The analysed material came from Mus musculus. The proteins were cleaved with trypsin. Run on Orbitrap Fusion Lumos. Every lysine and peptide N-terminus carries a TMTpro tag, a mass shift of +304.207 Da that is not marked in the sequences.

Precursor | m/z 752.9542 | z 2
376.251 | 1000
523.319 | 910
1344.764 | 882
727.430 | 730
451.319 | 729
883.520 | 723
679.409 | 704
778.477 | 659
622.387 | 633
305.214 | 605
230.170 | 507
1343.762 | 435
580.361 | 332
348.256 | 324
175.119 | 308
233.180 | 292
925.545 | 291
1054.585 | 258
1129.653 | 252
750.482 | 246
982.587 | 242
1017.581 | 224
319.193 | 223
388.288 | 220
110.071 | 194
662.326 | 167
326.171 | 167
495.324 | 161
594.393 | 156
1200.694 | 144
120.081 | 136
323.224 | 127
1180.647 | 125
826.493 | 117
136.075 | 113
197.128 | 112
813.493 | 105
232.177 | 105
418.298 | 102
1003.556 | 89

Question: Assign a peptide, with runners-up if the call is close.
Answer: AFVGVFEK - confident, 99%

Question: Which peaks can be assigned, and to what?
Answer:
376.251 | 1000 b1
523.319 | 910 b2
1344.764 | 882 ?
727.430 | 730 y3
451.319 | 729 y1
883.520 | 723 y5
679.409 | 704 b4
778.477 | 659 b5
622.387 | 633 b3
305.214 | 605 cleaved tag
230.170 | 507 ?
1343.762 | 435 ?
580.361 | 332 y2
348.256 | 324 a1
175.119 | 308 ?
233.180 | 292 ?
925.545 | 291 b6
1054.585 | 258 b7
1129.653 | 252 y7
750.482 | 246 a5
982.587 | 242 y6
1017.581 | 224 ?
319.193 | 223 ?
388.288 | 220 ?
110.071 | 194 ?
662.326 | 167 ?
326.171 | 167 ?
495.324 | 161 a2
594.393 | 156 a3
1200.694 | 144 ?
120.081 | 136 F immonium
323.224 | 127 ?
1180.647 | 125 ?
826.493 | 117 y4
136.075 | 113 ?
197.128 | 112 ?
813.493 | 105 ?
232.177 | 105 ?
418.298 | 102 ?
1003.556 | 89 ?

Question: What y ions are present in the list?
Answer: y1, y2, y3, y4, y5, y6 and y7.

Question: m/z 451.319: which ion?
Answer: The identity of the m/z 451.319 peak is y1: the last residue (K), charge 1+.